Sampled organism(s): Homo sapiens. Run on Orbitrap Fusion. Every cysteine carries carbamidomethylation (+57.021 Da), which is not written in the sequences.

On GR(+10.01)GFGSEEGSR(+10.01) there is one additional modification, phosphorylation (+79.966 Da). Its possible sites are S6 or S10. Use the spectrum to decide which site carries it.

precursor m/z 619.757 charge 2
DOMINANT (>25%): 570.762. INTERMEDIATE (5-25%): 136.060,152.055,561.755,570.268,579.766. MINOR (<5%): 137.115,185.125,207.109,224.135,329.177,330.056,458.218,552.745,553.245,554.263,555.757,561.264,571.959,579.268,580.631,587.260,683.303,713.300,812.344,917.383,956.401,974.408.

The modification must be on S6, not on S10, to fit y3 at 329.177, y4 at 458.218 and y5 at 587.260. Site: S6. Peptide: GR(+10.01)GFGS(+79.97)EEGSR(+10.01).

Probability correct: 0.99
Peak labels: 185.125 y1 | 207.109 b2-NH3 | 224.135 b2 | 329.177 y3 | 458.218 y4 | 554.263 b6-H3PO4 | 570.762 precursor-H3PO4++ | 587.260 y5 | 683.303 b7-H3PO4 | 713.300 y7-H3PO4 | 812.344 b8-H3PO4 | 917.383 y9-H3PO4 | 956.401 b10-H3PO4